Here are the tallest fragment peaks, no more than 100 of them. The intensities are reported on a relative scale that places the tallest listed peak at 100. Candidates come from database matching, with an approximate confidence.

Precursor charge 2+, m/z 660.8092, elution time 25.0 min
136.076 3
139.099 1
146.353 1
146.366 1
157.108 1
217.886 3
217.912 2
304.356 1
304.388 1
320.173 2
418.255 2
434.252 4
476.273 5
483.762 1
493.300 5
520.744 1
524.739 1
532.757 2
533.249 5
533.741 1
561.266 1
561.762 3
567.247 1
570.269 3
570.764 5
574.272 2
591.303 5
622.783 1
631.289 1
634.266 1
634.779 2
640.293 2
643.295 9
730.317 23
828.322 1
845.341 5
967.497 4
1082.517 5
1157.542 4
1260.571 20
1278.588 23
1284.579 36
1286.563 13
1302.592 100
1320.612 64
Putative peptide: RYRDGYRDGY
Match confidence: firm
Formula: C57H81N19O18
Monoisotopic mass: 1319.6007 Da
Precursor mass error: +2.4 ppm
Matched intensity: 36%
Backbone bonds with an ion: 6 of 9
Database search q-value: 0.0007
Residues whose order the peaks leave open: R1-Y2, G5-R7
Assigned peaks: 1320.612: parent, 730.317: y6, 845.341: y7, 476.273: b3, 533.249: b8-17^2, 591.303: b4, 1082.517: b8, 967.497: b7, 561.762: b9-17^2, 136.076: imm. Y, 570.269: b9^2, 532.757: b8-18^2, 574.272: b4-17, 320.173: b2, 631.289: b5-17, 828.322: y7-17, 561.266: b9-18^2

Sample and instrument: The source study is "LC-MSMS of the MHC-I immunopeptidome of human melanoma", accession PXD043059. The sample derives from Homo sapiens. The sample: extract: MHC class I immunoprecipitated peptides. No digest: the peptides were measured without adding a protease. Spectrometer: orbitrap.